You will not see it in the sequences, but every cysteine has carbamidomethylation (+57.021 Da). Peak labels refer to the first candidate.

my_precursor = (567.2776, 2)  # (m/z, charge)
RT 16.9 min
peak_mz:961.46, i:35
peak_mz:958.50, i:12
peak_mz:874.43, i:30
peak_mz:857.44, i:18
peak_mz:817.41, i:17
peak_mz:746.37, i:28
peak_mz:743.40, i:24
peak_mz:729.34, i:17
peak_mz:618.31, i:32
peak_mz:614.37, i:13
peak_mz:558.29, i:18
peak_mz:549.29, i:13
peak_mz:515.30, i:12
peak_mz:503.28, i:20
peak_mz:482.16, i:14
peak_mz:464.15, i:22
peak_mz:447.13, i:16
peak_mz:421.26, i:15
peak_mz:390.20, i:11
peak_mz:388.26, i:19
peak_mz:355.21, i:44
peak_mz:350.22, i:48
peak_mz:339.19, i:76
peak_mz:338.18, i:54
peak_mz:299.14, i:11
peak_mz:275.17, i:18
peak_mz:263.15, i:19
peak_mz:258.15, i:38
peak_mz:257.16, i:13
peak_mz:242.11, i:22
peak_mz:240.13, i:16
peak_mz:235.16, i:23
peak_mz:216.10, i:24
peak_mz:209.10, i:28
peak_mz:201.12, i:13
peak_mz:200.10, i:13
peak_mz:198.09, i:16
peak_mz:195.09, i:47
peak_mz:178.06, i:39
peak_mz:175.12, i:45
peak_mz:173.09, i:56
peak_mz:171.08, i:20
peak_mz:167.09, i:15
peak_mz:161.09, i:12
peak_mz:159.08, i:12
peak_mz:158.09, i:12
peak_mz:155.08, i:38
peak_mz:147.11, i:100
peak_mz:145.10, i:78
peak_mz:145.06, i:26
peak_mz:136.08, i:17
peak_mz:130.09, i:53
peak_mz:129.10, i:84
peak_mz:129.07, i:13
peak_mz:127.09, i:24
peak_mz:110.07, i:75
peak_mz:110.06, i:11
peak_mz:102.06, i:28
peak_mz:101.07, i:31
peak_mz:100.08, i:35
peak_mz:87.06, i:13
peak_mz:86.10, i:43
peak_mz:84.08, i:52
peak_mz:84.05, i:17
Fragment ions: Imm-Q-NH3 at 84.05, Imm-K-NH3 at 84.08, Imm-L/I at 86.10, Imm-Q at 101.07, y1-H2O at 129.10, y1-NH3 at 130.09, a2 at 145.10, y1 at 147.11, b2-H2O at 155.08, b2 at 173.09, internal-SGA-H2O at 198.09, internal-SGA at 216.10, b3-H2O at 242.11, y2-H2O at 257.16, y2-NH3 at 258.15, y2 at 275.17, b4-H2O at 299.14, y3 at 388.26, y4 at 503.28, y5 at 618.31, y6-NH3 at 729.34, y6 at 746.37, y7 at 817.41, y8 at 874.43, y9 at 961.46
Peptide candidates:
  ATSGAQDDLQK (confidence 0.99)
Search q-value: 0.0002
Protein: AAA+ ATPase domain-containing protein (ppgn-1, G5EDB6)
Organism: Caenorhabditis elegans
Precursor neutral mass: 1132.541 Da
Stretches of unproven order: A1-T2

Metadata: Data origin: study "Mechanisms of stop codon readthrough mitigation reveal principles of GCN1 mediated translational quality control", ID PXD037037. Species listed for the study: Caenorhabditis elegans and Homo sapiens. Proteolysis: trypsin. Instrument used: Q Exactive HF. Fragmentation used: HCD.